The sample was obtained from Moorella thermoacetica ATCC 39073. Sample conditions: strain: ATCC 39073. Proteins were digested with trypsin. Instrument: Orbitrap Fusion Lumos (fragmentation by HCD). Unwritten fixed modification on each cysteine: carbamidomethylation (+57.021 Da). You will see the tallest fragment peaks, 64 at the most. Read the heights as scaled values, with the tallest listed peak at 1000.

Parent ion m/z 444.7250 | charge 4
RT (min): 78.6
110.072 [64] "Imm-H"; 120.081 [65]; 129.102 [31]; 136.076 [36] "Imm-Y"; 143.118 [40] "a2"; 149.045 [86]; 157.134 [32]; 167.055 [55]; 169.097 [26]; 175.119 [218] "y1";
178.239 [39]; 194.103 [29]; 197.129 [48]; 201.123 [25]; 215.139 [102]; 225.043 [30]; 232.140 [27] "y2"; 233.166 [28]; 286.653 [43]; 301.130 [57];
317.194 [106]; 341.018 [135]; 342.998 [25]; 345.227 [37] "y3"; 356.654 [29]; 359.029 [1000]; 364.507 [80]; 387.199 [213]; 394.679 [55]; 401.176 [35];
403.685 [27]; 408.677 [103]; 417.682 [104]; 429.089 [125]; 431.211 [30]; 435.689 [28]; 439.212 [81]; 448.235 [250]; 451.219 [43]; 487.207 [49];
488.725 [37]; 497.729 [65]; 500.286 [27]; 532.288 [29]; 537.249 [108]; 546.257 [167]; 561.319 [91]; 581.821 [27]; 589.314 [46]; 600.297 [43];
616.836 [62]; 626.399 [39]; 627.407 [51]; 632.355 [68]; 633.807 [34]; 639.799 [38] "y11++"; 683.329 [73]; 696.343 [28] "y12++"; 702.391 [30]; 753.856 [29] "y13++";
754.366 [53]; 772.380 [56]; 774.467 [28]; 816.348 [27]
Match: AVVDIAENAIPYHLGR, carrying a calcium ion in place of two protons (+37.947 Da) at an undetermined site
Estimated probability: 0.35